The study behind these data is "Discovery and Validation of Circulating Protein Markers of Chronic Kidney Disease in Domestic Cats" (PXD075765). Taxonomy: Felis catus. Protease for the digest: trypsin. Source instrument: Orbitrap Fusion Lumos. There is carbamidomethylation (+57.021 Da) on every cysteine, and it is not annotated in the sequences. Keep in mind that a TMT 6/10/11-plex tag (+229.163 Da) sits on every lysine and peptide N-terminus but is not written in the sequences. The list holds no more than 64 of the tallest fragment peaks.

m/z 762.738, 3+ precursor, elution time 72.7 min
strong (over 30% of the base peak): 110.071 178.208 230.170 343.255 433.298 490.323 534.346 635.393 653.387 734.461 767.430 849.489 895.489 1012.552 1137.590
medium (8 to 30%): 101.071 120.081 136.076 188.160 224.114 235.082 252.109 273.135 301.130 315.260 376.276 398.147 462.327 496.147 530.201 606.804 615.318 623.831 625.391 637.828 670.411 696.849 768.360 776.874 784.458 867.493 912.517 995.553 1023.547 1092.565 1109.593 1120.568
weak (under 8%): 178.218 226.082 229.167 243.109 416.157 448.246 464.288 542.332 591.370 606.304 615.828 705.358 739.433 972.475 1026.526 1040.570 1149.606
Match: IFYNQQNHYDVTTGK [0.99]
Chemical formula: C98[13C]8H158N24[15N]2O30
Monoisotopic mass: 2285.1846 Da
Intensity explained: 81%
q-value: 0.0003
Precursor neutral mass: 2285.192 Da
Residues the ladder does not order: none
Explained peaks:
101.07: immonium Q
110.07: immonium H
120.08: immonium F
136.08: immonium Y
224.11: int(NH-CO)
230.17: whole tag
243.11: int(NQ)
252.11: int(NH)
273.14: int(HY-CO)
301.13: int(HY)
315.26: a1
343.26: b1
376.28: y1
416.16: int(HYD)
433.30: y2
462.33: a2
490.32: b2
530.20: int(NHYD)
534.35: y3
625.39: a3
635.39: y4
637.83: b8^2+
653.39: b3
734.46: y5
739.43: a4
767.43: b4
768.36: b10-NH3^2+
776.87: b10^2+
849.49: y6
867.49: a5
895.49: b5
972.48: y14^2+
995.55: a6
1012.55: y7
1023.55: b6
1109.59: a7
1120.57: b7-NH3
1137.59: b7
1149.61: y8